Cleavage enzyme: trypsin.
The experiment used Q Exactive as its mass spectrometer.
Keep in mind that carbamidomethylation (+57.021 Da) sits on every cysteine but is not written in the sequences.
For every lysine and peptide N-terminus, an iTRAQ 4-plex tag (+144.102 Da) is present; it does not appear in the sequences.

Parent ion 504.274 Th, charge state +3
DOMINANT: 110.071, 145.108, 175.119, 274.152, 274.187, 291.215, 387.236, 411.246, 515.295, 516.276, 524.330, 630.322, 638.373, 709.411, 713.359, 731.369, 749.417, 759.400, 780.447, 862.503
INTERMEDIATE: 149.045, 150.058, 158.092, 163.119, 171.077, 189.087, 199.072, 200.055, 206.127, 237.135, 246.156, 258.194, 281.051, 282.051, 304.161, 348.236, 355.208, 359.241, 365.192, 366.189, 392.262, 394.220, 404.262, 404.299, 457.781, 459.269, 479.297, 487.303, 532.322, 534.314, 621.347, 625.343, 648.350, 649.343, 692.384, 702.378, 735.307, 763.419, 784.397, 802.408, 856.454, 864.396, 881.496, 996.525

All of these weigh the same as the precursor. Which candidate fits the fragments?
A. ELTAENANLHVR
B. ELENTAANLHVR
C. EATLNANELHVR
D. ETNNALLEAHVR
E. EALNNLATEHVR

B

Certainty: firm
Fragment annotation: Imm-H = 110.071; whole tag = 145.108; y1-NH3 = 158.092; y1 = 175.119; y3 2+ = 206.127; int HV = 237.135; a1 = 246.156; b1 = 274.152; y2 = 274.187; y6 2+ = 355.208; a2 = 359.241; int NLH = 365.192; b2 = 387.236; y3-NH3 = 394.220; y3 = 411.246; b3 = 516.276; y4 = 524.330; y5-NH3 = 621.347; b4 = 630.322; y5 = 638.373; y6-NH3 = 692.384; y6 = 709.411; b5-H2O = 713.359; b5 = 731.369; y7-NH3 = 763.419; y7 = 780.447; b6-H2O = 784.397; b6 = 802.408; y8 = 881.496